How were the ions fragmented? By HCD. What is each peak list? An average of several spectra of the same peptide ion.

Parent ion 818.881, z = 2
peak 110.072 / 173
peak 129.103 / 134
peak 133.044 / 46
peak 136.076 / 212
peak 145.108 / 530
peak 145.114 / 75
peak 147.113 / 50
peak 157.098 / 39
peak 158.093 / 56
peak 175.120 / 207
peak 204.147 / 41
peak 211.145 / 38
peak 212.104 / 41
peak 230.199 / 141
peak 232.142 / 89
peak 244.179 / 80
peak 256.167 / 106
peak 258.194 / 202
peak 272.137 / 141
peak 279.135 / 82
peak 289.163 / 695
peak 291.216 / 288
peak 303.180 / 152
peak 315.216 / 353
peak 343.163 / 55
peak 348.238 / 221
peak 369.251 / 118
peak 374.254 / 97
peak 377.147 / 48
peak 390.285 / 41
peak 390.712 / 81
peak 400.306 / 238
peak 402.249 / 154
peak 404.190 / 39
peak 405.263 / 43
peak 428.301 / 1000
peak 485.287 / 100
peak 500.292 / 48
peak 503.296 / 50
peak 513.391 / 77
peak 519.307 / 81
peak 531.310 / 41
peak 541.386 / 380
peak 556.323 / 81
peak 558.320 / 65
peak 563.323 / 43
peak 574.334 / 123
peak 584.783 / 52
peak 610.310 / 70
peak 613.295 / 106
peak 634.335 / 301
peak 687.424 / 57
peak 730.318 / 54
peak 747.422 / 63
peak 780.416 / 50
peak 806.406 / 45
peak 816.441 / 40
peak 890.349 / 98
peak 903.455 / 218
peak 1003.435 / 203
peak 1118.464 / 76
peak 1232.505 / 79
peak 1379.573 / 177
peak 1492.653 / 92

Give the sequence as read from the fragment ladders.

Precursor record: m/z 818.881 | charge 2+ | neutral mass 1635.747 Da.

y ions read from the C-terminal end; the starting point is water plus a proton (19.018):
y1 175.120: +156.102 = R
y2 289.163: +114.043 = N
y3 404.190: +115.027 = D
y5 730.318: +326.128 = maybe Y + Y
y(n) 890.349: +160.031 = a gap consistent with C + G
y(n) 1003.435: +113.086 = L/I
y(n) 1118.464: +115.029 = D
y(n) 1232.505: +114.041 = N
y(n) 1379.573: +147.068 = F
Going from the last y ion to the whole peptide (MH+): 257.18 = L/I with the terminal +144.10

We read the b series from the N-terminus, starting from a proton (1.007):
b1 258.194: +257.187 = L/I with the terminal +144.10
b2 405.263: +147.069 = F
b3 519.307: +114.044 = N
b4 634.335: +115.028 = D
b5 747.422: +113.087 = L/I

From these steps alone: [iTRAQ4plex]-LFNDL<160.031><326.128>DNR. L is written for L/I.

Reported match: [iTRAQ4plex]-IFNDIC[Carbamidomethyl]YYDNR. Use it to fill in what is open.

Gap 160.031 -> C[Carbamidomethyl] (160.031)
Gap 326.128 -> YY (326.127)
Whole peptide: calculated 1635.747 Da, measured 1635.747.

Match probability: 0.99
Ions assigned:
133.04 → immonium C(cam)
136.08 → immonium Y
145.11 → cleaved tag
158.09 → y1-NH3
175.12 → y1
230.20 → a1
258.19 → b1
272.14 → y2-NH3
289.16 → y2
343.16 → int(NDI)
377.15 → int(FND)
404.19 → y3
405.26 → b2
519.31 → b3
634.34 → b4
730.32 → y5
747.42 → b5
890.35 → y6
1003.44 → y7
1118.46 → y8
1232.51 → y9
1379.57 → y10